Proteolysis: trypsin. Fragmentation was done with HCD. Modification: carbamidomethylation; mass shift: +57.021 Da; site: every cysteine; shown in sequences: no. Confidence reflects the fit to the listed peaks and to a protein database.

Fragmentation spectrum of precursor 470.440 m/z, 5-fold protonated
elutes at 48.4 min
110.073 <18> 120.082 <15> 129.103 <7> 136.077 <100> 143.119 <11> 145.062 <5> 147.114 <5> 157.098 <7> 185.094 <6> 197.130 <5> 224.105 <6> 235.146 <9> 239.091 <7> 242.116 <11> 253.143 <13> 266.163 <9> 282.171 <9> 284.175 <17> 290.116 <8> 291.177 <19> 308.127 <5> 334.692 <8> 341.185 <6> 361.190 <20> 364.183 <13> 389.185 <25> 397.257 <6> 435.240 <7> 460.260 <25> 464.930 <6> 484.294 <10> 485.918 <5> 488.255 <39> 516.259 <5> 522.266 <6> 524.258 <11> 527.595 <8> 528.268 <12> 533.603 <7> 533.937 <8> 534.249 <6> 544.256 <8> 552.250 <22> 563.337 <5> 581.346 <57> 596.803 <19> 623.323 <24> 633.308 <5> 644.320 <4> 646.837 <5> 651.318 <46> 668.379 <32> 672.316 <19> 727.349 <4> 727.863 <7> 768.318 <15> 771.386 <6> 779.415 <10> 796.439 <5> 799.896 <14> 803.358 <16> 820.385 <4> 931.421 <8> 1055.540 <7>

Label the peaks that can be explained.
y1: 147.114
y2: 284.175
y3: 397.257
y4: 484.294
y5: 581.346
y5(2+): 291.177
y6: 668.379
y6(2+): 334.692
y7: 796.439
y10: 1055.540
y10(2+): 528.268
y11(2+): 596.803
y13(2+): 727.863
y14(2+): 771.386
y15(2+): 799.896
y15(3+): 533.603
b2: 197.130
b4: 341.185
b5: 488.255
b6: 651.318
y1-H2O: 129.103
y2-H2O: 266.163
y5-H2O: 563.337
y5-H2O(2+): 282.171
y7-NH3: 779.415
b6-H2O: 633.308
a5: 460.260
a6: 623.323
int SG: 145.062
int VG: 157.098
int PS: 185.094
int PSG-H2O: 224.105
int PSG: 242.116
int GSY-H2O: 290.116
int GSY: 308.127
int PSGF: 389.185
int PSLH: 435.240
int PSGFY: 552.250
immonium H: 110.073
immonium F: 120.082
immonium Y: 136.077
y15(3+)+i: 533.937

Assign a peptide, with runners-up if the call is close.
VPSGFYVGSYVHGAMQSPSLHK (99%)

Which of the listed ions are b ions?
b2, b4, b5 and b6.

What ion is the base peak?
Assignment for m/z 136.077: immonium Y, i.e. the immonium ion of tyrosine.

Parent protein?
Elongation factor Ts, mitochondrial (TSFM, P43897), residues 207 to 228.

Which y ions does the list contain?
y1, y2, y3, y4, y5, y6, y7, y10, y11, y13, y14 and y15.